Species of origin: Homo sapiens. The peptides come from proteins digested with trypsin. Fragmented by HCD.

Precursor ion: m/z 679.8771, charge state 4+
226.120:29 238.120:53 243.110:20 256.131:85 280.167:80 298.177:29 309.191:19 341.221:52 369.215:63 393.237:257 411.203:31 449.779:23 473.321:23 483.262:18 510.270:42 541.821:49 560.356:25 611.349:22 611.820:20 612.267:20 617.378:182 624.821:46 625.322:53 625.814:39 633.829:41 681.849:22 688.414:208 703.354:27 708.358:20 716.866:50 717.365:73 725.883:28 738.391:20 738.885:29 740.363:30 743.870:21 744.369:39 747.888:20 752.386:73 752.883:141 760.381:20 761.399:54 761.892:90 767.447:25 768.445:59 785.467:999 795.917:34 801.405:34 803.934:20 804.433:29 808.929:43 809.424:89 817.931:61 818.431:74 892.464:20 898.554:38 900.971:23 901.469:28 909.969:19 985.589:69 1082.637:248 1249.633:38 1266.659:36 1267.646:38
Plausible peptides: {"QNEKEKPQANVPSALPSLPAGSGLKR": 0.90}
Formula: C117H198N36O38
Calculated monoisotopic mass: 2715.4668 Da
Precursor mass error: +4.6 ppm
Intensity explained: 85%
Cleavages seen: 11 of 25
From protein: Craniofacial development protein 1 (CFDP1, Q9UEE9)
Taxon: Homo sapiens
Peak assignments: 473.321 -> y4; 560.356 -> y5; 617.378 -> y6; 309.191 -> y6²⁺; 688.414 -> y7; 785.467 -> y8; 393.237 -> y8²⁺; 898.554 -> y9; 449.779 -> y9²⁺; 985.589 -> y10; 1082.637 -> y11; 541.821 -> y11²⁺; 243.110 -> b2; 1266.659 -> b11; 633.829 -> b11²⁺; 761.399 -> b14²⁺; 817.931 -> b15²⁺; 909.969 -> b17²⁺; 767.447 -> y8-H2O; 768.445 -> y8-NH3; 612.267 -> b5-NH3; 740.363 -> b6-NH3; 1249.633 -> b11-NH3; 624.821 -> b11-H2O²⁺; 625.322 -> b11-NH3²⁺; 716.866 -> b13-H2O²⁺; 717.365 -> b13-NH3²⁺; 752.386 -> b14-H2O²⁺; 752.883 -> b14-NH3²⁺; 808.929 -> b15-H2O²⁺; 809.424 -> b15-NH3²⁺; 900.971 -> b17-H2O²⁺; 901.469 -> b17-NH3²⁺; 226.120 -> int. PQ; 238.120 -> int. PSA-H2O; 256.131 -> int. PSA; 280.167 -> int. LPS-H2O; 298.177 -> int. LPS; 369.215 -> int. PSAL; 411.203 -> int. PQAN; 483.262 -> int. EKPQ; 510.270 -> int. PQANV; 818.431 -> b15²⁺+i